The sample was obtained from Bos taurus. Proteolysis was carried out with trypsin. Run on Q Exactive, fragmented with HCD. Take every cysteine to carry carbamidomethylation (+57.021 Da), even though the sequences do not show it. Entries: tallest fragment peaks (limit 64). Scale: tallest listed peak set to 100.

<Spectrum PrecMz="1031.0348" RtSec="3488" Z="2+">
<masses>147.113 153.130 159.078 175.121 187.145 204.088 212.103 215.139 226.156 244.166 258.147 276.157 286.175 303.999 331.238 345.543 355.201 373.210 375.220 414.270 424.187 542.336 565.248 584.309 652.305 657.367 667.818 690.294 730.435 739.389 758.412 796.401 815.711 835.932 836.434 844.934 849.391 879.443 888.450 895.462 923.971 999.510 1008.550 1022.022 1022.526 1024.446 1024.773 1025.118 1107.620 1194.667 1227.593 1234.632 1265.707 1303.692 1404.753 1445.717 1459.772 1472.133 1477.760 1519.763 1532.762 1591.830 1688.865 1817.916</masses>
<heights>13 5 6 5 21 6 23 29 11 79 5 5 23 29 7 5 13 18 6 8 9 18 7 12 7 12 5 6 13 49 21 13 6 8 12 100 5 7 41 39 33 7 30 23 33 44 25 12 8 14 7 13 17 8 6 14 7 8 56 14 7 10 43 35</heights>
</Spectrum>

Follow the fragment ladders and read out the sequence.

The precursor at m/z 1031.0348, charge 2+, has a neutral mass of 2060.055 Da.

Beginning at water plus a proton (19.018), read the y ions from the C-terminus:
y1 147.113: +128.095 = K
y2 244.166: +97.053 = P
y4 414.270: +170.104 = maybe A + V, or G + L/I; order not shown
y5 542.336: +128.066 = Q
y6 657.367: +115.031 = D
y7 758.412: +101.045 = T
y8 895.462: +137.050 = H
y9 1008.550: +113.088 = L/I
y10 1107.620: +99.070 = V
y11 1194.667: +87.047 = S
y12 1265.707: +71.040 = A
y? 1591.830: +326.123 = a gap consistent with Y + Y
y? 1688.865: +97.035 = P
Interval from the last y ion to the full peptide (MH+): 372.20 = an unassigned stretch

b ions in order from the N-terminus, measured from a proton (1.007):
b2 215.139: +214.132 = maybe L/I + T; order not shown
b3 286.175: +71.036 = A
b4 373.210: +87.035 = S
b6 584.309: +211.099 = maybe N + P; order not shown
b? 1519.763: +935.454 = an unassigned stretch
b? 1817.916: +298.153 = an unassigned stretch
From the final b ion to the whole peptide (MH+ minus water): 225.14 = maybe K + P; order not shown

From b 584.309, y 1591.830 and the neutral mass: 114.07 = N
From b 584.309, y 1265.707 and the neutral mass: 212.05 = an unassigned stretch

Combined: <gap 214.132>ASPN<gap 212.05>ASVLHTDQ<gap 170.104>PK. These steps give only the mass of each gap. L stands for leucine or isoleucine, which have the same mass.

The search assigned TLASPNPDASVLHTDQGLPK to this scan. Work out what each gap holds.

214.132 = TL (calculated 214.132)
212.05 = PD (calculated 212.080)
170.104 = GL (calculated 170.106)
The peptide's calculated mass is 2060.054 Da.

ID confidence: very high, 99%
Peak labels: {"y1": 147.11, "internal-AS": 159.08, "a2": 187.15, "internal-PN": 212.10, "b2": 215.14, "y2-H2O": 226.16, "y2": 244.17, "internal-ASV": 258.15, "b3": 286.18, "b4-H2O": 355.20, "b4": 373.21, "y4": 414.27, "internal-PNPD": 424.19, "y5": 542.34, "b6": 584.31, "y6": 657.37, "y14++": 739.39, "y7": 758.41, "y15++": 796.40, "y16-H2O++": 835.93, "y16-NH3++": 836.43, "y16++": 844.93, "y17-H2O++": 879.44, "y17++": 888.45, "y8": 895.46, "y18++": 923.97, "y9": 1008.55, "p-H2O++": 1022.02, "p-NH3++": 1022.53, "y10": 1107.62, "y11": 1194.67, "y12": 1265.71, "y14-H2O": 1459.77, "y14": 1477.76, "b15": 1519.76, "y15": 1591.83, "y16": 1688.87, "b18": 1817.92}